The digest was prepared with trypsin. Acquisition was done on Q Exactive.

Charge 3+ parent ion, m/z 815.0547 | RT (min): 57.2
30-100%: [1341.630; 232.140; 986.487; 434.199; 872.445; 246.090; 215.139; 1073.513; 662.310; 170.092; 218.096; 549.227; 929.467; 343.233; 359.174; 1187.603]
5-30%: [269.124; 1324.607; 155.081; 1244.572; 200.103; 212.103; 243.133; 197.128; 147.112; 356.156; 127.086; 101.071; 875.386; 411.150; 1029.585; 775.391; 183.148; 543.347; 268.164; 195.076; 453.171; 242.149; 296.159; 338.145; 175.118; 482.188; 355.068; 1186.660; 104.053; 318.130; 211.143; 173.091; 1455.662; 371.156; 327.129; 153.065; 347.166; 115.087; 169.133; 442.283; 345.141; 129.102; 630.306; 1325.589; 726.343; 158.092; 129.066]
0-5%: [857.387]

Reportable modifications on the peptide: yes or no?
No modification to report.

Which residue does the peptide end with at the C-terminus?
R, arginine.

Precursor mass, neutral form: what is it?
The m/z less the proton mass (1.00728), all multiplied by 3, is 2442.142 Da.

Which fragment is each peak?
101.071: Imm-Q | 104.053: Imm-M | 127.086: internal PG-CO | 155.081: internal PG | 158.092: y1-NH3 | 173.091: internal TA | 175.118: y1 | 183.148: internal PL-CO | 211.143: internal PL | 212.103: internal NP | 218.096: a2 | 232.140: y2 | 242.149: internal IQ | 246.090: b2 | 268.164: internal GPL | 269.124: internal NPG | 318.130: internal TDT | 327.129: internal QTD-H2O | 345.141: internal QTD | 347.166: y3 | 356.156: internal PGNS | 359.174: b3 | 434.199: y4 | 549.227: y5 | 662.310: y6 | 775.391: y7 | 857.387: b8-H2O | 872.445: y8 | 875.386: b8 | 929.467: y9 | 986.487: y10 | 1073.513: y11 | 1244.572: y13 | 1324.607: y14-NH3 | 1341.630: y14 | 1455.662: y15

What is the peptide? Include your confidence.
{"NMIQTDTAINPGNSGGPLLDSDGR": 0.99}

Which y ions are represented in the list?
y1, y2, y3, y4, y5, y6, y7, y8, y9, y10, y11, y13, y14 and y15.

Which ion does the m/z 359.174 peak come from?
Peak m/z 359.174 -> b3: the first 3 residues (NMI), charge 1+.

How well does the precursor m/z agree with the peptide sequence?
Error in ppm: -0.9 (calculated m/z 815.0554).

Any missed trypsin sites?
Zero missed sites.